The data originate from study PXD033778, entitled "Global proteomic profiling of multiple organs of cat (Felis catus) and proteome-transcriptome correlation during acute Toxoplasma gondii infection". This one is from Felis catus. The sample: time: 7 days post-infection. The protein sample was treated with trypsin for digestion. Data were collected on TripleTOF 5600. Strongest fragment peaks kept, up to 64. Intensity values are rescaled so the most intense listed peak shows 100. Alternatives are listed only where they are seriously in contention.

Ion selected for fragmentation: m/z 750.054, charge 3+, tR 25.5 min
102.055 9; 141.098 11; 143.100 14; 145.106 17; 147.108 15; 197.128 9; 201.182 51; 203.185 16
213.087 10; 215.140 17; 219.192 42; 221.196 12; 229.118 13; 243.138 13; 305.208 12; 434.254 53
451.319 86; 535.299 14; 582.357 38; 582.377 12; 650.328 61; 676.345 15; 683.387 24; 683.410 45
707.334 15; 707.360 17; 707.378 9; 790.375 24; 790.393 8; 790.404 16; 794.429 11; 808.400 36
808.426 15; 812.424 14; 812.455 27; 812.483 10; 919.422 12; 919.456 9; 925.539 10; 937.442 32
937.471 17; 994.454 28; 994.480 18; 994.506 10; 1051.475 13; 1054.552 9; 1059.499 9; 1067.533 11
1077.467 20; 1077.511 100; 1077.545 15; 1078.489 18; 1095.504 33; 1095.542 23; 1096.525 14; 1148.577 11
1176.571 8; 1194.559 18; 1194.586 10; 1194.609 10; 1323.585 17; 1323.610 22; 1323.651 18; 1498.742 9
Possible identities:
1. (+304.21)-ETDGTEGTVEIETMK(+304.21)	0.99
Calculated monoisotopic mass: 2247.1402 Da; Intensity explained: 51%; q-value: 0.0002; Source protein: PPM-type phosphatase domain-containing protein (PPM1E, A0ABI7ZJ99); Residues: 184-198; Species: Felis catus; Stretches of unproven order: none
Annotation: y1 at 451.32; y2 at 582.36; y3 at 683.41; y4 at 812.46; y5 at 925.54; b1 at 434.25; b2 at 535.30; b3 at 650.33; b4 at 707.36; b5 at 808.40; b6 at 937.44; b7 at 994.45; b8 at 1095.50; b9 at 1194.59; b10 at 1323.61; y4-H2O at 794.43; b5-H2O at 790.39; b6-H2O at 919.42; b8-H2O at 1077.51; b9-H2O at 1176.57; int. VE at 229.12; imm. E at 102.06